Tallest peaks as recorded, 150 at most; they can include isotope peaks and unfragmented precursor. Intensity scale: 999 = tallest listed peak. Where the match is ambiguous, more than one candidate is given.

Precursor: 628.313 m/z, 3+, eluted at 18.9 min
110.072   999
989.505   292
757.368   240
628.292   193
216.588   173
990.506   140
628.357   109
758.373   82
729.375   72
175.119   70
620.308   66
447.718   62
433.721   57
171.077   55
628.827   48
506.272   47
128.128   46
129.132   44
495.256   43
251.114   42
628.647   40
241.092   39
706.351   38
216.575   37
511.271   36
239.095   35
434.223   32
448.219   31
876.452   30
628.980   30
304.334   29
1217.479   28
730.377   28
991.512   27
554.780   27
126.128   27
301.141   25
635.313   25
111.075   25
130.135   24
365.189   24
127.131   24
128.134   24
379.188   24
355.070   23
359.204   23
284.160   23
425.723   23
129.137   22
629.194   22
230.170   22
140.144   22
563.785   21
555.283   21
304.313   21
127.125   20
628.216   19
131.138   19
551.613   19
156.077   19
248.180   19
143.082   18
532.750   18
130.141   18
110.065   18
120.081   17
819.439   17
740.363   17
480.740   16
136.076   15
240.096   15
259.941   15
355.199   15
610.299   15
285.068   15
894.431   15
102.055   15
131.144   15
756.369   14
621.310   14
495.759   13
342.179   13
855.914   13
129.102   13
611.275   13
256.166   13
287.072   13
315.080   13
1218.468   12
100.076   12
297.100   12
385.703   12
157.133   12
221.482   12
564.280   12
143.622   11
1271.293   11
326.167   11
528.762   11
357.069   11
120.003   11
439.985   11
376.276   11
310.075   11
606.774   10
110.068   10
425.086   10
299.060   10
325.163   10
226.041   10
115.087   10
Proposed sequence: [TMT6plex]-ESSSHHP[Oxidation]GIAEFPSR
Chance of being right: 0.90
Mods: a TMT 6/10/11-plex tag on the N-terminus and oxidation on P7; Molecular formula: C78[13C]4H124N23[15N]O27; Bond coverage: 10 of 14; Species: Homo sapiens; Neutral mass: 1881.917 Da
Matched peaks: 102.055: imm. E | 110.072: imm. H | 111.075: imm. H 13C | 120.081: imm. F | 126.128: reporter | 127.125: reporter | 127.131: reporter | 128.128: reporter | 128.134: reporter | 129.132: reporter | 129.137: reporter | 130.135: reporter | 130.141: reporter | 131.138: reporter | 131.144: reporter | 143.082: P[Oxidation]G-CO internal | 171.077: P[Oxidation]G internal | 175.119: y1 | 230.170: intact tag | 251.114: HP[Oxidation] internal | 284.160: P[Oxidation]GI internal | 342.179: y3-NH3 | 355.199: P[Oxidation]GIA internal | 359.204: y3 | 379.188: b5++ | 447.718: b6++ | 448.219: b6++ 13C | 495.256: y9++ | 495.759: y9++ 13C | 506.272: y4 | 532.750: b8++ | 554.780: y10-H2O++ | 555.283: y10-H2O++ 13C | 563.785: y10++ | 620.308: b4 | 621.310: b4 13C | 635.313: y5 | 706.351: y6 | 729.375: a5 | 730.377: a5 13C | 757.368: b5 | 758.373: b5 13C | 819.439: y7 | 876.452: y8 | 894.431: b6 | 989.505: y9 | 990.506: y9 13C | 991.512: y9 13C2

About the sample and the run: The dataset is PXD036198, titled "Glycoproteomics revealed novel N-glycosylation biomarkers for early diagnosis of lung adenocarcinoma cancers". Sample from Homo sapiens. Plasma digested with trypsin, TMT 10plex labelled, high-pH fractionated, HILIC N-glycopeptide enrichment, PNGase F deglycosylation, C18 desalting; nanoLC-MS/MS on Q Exactive HF-X, data-dependent HCD top 20. Digestion enzyme: trypsin. Method used for fragmentation: HCD.